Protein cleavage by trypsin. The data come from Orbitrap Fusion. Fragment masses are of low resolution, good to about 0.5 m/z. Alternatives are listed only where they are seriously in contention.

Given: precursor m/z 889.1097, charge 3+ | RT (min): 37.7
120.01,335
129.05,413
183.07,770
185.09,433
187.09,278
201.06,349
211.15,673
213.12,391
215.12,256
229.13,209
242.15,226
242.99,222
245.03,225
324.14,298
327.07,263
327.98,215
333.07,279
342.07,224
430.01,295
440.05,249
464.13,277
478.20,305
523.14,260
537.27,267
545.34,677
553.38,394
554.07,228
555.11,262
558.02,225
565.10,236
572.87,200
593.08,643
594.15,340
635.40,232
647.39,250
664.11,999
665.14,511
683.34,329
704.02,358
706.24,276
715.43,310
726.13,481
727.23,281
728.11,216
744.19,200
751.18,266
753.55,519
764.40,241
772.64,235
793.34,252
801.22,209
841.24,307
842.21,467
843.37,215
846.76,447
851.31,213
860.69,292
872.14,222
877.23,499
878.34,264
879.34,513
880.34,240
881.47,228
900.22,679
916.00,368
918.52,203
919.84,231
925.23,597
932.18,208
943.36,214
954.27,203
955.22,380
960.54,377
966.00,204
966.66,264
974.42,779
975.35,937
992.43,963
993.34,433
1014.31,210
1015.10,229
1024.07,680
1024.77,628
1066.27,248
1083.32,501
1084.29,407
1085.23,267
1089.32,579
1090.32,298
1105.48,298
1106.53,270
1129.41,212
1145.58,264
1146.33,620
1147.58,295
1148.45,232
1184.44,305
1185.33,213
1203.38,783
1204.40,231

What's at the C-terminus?
Arginine [R].

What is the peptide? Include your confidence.
LPPNTLDQLIDELGGPDNVAEMTGR (firm)

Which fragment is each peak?
183.07 [a2], 333.07 [y3], 464.13 [y4], 523.14 [b5], 593.08 [y5], 664.11 [y6], 665.14 [y6 13C], 751.18 [b7], 851.31 [a8], 877.23 [y8], 878.34 [y8 13C], 879.34 [b8], 880.34 [b8 13C], 974.42 [b9-H2O], 992.43 [b9 or y9], 1089.32 [y10], 1090.32 [y10 13C], 1105.48 [b10], 1146.33 [y11], 1203.38 [y12], 1204.40 [y12 13C]

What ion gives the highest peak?
m/z 664.11 is labelled y6, which refers to the last 6 residues (AEMTGR), charge 1+.

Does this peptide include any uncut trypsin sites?
Zero missed sites.

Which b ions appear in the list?
b5, b7, b8 and b10.

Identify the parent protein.
Protein strawberry notch (sno, A8JUV0, Drosophila melanogaster), residues 1125 to 1149.